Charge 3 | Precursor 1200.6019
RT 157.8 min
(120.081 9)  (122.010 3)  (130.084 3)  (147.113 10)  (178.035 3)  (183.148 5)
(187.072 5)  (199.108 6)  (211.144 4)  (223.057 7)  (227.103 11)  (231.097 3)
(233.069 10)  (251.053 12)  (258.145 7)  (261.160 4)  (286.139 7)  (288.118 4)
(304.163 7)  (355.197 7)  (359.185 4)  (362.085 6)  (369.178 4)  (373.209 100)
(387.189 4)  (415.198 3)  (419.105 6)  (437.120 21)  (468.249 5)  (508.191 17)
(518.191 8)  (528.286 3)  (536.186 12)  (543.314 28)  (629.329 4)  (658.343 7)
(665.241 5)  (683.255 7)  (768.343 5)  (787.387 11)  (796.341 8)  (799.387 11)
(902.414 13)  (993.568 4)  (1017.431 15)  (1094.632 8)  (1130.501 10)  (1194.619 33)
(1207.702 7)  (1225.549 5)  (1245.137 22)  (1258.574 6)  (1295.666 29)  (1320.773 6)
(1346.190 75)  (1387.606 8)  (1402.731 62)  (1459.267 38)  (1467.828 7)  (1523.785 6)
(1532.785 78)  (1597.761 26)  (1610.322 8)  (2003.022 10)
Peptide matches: {"C[Methylthio]TEGVFLLTTTPRPVIVEPLEQLDDEDGLPEK": "99%"}
Monoisotopic mass: 3598.7787 Da | Precursor mass error: +1.4 ppm | Explained intensity: 90% | Bond coverage: 20 of 31 | Precursor neutral mass: 3598.784 Da | Order not shown by the fragments: C1-T2, E3-G4, P12-E18, P19-L20, G28-L29, P30-E31
Assigned peaks:
147.113 → y1
373.209 → y3
543.314 → y5
658.343 → y6
787.387 → y7
902.414 → y8
1017.431 → y9
1130.501 → y10
1258.574 → y11
1387.606 → y12
1597.761 → y14
799.387 → y14++
1194.619 → y21++
1245.137 → y22++
1295.666 → y23++
1346.190 → y24++
1402.731 → y25++
1459.267 → y26++
1532.785 → y27++
251.053 → b2
437.120 → b4
536.186 → b5
683.255 → b6
796.341 → b7
2003.022 → b18
130.084 → y1-NH3
258.145 → y2-H2O
355.197 → y3-H2O
1523.785 → y27-H2O++
362.085 → b3-H2O
419.105 → b4-H2O
665.241 → b6-H2O
122.010 → a1
223.057 → a2
508.191 → a5
768.343 → a7
183.148 → internal PL-CO
187.072 → internal EG
199.108 → internal TP
211.144 → internal PL
227.103 → internal EP
231.097 → internal TE
261.160 → internal FL
286.139 → internal EGV
288.118 → internal TEG
387.189 → internal TEGV
468.249 → internal PLEQ
120.081 → imm. F

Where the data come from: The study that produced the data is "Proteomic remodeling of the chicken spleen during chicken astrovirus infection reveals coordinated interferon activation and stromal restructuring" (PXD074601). Organism(s): Gallus gallus. Digestion: trypsin. Analysis was carried out on Q Exactive.